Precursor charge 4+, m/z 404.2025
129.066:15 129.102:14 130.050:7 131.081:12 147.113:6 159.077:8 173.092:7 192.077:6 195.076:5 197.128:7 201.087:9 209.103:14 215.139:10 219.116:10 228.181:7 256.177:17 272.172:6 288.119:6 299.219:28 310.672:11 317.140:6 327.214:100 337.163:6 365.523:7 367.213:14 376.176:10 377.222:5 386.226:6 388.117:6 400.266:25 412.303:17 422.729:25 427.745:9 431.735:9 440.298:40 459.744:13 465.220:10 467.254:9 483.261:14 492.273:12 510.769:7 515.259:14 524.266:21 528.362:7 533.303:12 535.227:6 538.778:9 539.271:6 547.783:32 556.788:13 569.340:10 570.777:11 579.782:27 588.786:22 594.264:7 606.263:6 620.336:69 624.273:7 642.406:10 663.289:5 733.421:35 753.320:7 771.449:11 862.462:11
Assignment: GAAHGAESAELSERTK
Estimated confidence: 99%
Other contenders: none close
Modified residues: none | Formula: C65H108N22O26 | Mass error: +0.2 ppm | Intensity explained: 31% | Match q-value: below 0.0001 | Source protein: Talin-1 isoform X1 (LOC113499982, A0A7E5W6Y1) | Residues: 2823-2838 | Protein's organism: Trichoplusia ni
Fragment ions:
147.11: y1+ +K
533.30: y4+ +ERT
620.34: y5+ +S
310.67: y5++
733.42: y6+ +L
367.21: y6++
862.46: y7+ +E
431.74: y7++
467.25: y8++ +A
510.77: y9++ +S
129.07: b2+ +GA
337.16: b4+ +AH
465.22: b6+ +GA
594.26: b7+ +E
129.10: y1-H2O+
422.73: y7-H2O++
376.18: b5-H2O+
663.29: b8-H2O+
288.12: int(AES)

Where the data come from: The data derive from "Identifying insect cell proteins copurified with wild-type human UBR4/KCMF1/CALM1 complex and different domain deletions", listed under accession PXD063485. Source species: Trichoplusia ni. Sample conditions: strain: High Five cells; material: purified recombinant human UBR4/KCMF1/CALM1 complex with copurified insect proteins; extract: HisTrap affinity and size-exclusion purification. Proteins were subjected to digestion with trypsin. The instrument in this experiment was Orbitrap Exploris 480; ions were fragmented by HCD.